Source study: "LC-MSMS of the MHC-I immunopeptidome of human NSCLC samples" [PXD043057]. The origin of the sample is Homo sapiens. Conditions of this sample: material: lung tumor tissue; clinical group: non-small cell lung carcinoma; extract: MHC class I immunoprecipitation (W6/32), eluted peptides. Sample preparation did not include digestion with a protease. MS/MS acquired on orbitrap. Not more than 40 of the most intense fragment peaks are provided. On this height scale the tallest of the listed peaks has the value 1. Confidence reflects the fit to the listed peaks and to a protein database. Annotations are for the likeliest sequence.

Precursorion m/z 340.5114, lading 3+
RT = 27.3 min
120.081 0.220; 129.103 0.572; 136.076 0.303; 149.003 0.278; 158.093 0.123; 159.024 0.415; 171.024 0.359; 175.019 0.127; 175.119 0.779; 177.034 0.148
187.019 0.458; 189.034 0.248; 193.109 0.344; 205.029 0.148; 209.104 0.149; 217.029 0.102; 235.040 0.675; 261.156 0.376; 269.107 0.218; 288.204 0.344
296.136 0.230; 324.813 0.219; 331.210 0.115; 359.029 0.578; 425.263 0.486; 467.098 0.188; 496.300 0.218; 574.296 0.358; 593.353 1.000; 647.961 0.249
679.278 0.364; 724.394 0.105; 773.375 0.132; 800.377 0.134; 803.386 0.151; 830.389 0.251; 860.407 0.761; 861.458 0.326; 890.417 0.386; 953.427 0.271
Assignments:
m/z 158.093: y1-NH3
m/z 175.119: y1
m/z 288.204: y2
m/z 296.136: b3
m/z 425.263: y3
m/z 496.300: y4
m/z 593.353: y5
m/z 724.394: y6
m/z 861.458: y7
Possible peptides:
  SAHMPAHLR, 99%
Chemical formula: C43H70N16O11S
Theoretical neutral mass: 1018.5131 Da
Precursor error: -0.7 ppm
Backbone bonds with an ion: 7 of 8
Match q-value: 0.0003
From protein: Marginal zone B- and B1-cell-specific protein (MZB1, Q8WU39)
Position in protein: 41-49
Taxon: Homo sapiens
Measured neutral mass: 1018.512 Da
Order taken from the database: S1-A2